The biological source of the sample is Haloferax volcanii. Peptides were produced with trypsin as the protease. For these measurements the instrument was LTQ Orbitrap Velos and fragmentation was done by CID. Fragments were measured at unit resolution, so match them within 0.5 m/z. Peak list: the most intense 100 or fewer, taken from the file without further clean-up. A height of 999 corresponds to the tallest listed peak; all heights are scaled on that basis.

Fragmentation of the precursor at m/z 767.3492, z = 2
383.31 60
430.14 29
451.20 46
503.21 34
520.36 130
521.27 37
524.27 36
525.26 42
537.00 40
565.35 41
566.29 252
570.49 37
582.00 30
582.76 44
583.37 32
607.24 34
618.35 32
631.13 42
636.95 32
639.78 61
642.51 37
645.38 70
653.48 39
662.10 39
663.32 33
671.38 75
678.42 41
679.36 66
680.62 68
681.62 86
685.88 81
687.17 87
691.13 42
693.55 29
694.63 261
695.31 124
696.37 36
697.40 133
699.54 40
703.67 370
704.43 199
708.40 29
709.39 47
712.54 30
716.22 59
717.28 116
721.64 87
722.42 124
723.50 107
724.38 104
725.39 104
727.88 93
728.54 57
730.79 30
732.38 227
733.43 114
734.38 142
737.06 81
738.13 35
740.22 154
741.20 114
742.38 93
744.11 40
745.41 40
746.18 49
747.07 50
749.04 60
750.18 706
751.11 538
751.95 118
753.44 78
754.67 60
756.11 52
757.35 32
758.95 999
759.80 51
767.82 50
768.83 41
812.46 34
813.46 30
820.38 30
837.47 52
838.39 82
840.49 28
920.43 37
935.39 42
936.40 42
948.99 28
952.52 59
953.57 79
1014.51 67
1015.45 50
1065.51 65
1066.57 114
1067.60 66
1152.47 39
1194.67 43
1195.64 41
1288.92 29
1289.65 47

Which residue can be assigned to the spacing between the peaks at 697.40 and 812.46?
Difference 115.06, in line with aspartate (D) (residue mass 115.03).

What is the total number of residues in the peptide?
Residue count: 14.

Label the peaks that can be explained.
{"383.31": "y3 +HVK", "520.36": "y4 +H", "722.42": "y6 +SD", "837.47": "y7 +D", "952.52": "y8 +D", "1065.51": "y9 +L", "1194.67": "y10 +E", "703.67": "y12(2+) +PN", "697.40": "b7", "812.46": "b8 +D", "1014.51": "b10 +SD", "618.35": "y5-NH3", "820.38": "y7-NH3", "935.39": "y8-NH3", "451.20": "b5-H2O", "565.35": "b6-NH3", "679.36": "b7-H2O", "694.63": "b13(2+) or y12-H2O(2+)", "521.27": "y4+i", "1015.45": "b10+i"}

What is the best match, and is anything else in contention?
AGPNELDDSDHHVK (near certain)